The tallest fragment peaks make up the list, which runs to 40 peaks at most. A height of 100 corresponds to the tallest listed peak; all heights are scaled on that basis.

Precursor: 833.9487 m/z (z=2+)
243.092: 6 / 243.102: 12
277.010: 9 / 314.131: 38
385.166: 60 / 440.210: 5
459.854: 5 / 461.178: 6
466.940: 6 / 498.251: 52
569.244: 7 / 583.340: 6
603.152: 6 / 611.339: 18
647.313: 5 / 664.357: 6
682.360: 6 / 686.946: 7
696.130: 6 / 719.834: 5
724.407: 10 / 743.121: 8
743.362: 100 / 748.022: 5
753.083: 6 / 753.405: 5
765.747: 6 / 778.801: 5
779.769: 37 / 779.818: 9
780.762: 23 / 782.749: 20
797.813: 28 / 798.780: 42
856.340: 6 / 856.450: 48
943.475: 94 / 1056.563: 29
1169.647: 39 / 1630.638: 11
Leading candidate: (ac)-AEAALLLSLPEAAAER
Match confidence: 99%
PTMs: acetylation on the N-terminus | Precursor error: -6.5 ppm | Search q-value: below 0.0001 | Protein: Conserved oligomeric Golgi complex subunit 3 (COG3, E1BGA6) | Location: 2-17 | Precursor neutral mass: 1665.883 Da | Stretches of unproven order: A1-E2, P10-R16
Assigned peaks:
mz,ion
743.362,y7
943.475,y9
385.166,b4
498.251,b5
856.450,y8
1169.647,y11
314.131,b3
1056.563,y10
611.339,b6
243.102,b2
724.407,b7
583.340,a6
440.210,internal-PEAAA

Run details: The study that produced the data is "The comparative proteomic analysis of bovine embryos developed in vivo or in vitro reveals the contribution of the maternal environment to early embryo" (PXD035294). The sample was obtained from Bos taurus. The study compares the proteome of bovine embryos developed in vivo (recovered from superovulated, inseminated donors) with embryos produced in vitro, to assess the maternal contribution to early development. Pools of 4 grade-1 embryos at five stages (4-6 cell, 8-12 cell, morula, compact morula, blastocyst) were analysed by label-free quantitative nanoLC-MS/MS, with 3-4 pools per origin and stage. The proteins were cleaved with trypsin. Measured on timsTOF.